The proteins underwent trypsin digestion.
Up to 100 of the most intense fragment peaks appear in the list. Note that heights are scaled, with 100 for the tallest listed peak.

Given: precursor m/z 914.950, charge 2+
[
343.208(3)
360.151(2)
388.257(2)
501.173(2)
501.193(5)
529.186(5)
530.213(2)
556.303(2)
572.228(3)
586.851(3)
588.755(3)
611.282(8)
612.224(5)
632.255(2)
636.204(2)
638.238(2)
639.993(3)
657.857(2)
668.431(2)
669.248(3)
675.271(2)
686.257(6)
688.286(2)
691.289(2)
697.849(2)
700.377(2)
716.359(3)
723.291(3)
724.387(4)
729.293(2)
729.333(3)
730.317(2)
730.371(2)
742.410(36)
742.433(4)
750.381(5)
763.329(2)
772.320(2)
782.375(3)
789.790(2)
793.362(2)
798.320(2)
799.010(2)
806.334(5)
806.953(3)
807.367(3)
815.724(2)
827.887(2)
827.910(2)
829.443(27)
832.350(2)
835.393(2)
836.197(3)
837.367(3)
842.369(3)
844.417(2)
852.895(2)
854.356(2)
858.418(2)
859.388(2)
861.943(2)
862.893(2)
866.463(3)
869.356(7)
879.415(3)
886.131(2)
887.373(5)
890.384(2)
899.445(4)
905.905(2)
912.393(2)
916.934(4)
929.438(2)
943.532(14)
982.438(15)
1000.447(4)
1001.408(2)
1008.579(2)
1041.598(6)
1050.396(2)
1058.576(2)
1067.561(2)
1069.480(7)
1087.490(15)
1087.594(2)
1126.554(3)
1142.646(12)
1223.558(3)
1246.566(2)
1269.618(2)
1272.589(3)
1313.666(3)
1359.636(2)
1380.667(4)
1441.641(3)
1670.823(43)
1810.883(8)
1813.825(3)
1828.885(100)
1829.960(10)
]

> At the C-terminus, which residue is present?
Lysine, written K.

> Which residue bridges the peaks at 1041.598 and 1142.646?
Subtraction gives 101.048, which matches the residue mass of threonine (T) (101.048).

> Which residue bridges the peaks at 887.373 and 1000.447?
With a residue mass of 113.084, leucine or isoleucine (L/I) matches the gap of 113.074.

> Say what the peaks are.
388.257 y3, 742.410 y6, 829.443 y7, 1041.598 y9, 1142.646 y10, 730.371 y13²⁺, 1670.823 y15, 879.415 y16²⁺, 572.228 b6, 887.373 b9, 1000.447 b10, 1087.490 b11, 1441.641 b14, 724.387 y6-H2O, 669.248 b7-H2O, 869.356 b9-H2O, 982.438 b10-H2O, 1069.480 b11-H2O, 1828.885 prec, 529.186 int PNSDD

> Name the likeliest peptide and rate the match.
ASPNSDDTVLSPQELQK [secure]

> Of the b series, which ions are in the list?
b6, b9, b10, b11 and b14.